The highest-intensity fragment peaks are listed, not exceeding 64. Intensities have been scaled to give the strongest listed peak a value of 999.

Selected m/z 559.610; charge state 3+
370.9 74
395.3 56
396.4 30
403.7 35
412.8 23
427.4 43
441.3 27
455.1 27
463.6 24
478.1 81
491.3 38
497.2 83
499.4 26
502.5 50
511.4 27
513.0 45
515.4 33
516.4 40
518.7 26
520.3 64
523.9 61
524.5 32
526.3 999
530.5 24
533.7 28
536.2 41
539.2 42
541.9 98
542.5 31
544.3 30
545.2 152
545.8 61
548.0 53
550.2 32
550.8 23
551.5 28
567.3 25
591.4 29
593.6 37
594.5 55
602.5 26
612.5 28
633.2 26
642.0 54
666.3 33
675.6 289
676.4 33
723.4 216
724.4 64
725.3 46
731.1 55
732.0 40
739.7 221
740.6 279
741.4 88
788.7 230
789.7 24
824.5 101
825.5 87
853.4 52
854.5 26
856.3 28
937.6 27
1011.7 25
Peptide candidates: not identified
Precursor neutral mass: 1675.808 Da

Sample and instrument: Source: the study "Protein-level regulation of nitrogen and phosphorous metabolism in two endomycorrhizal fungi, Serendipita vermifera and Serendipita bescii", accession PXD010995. This sample is of Serendipita vermifera MAFF 305830 origin. Cleaved with trypsin. The fragment scans are low resolution (about ±0.5 m/z).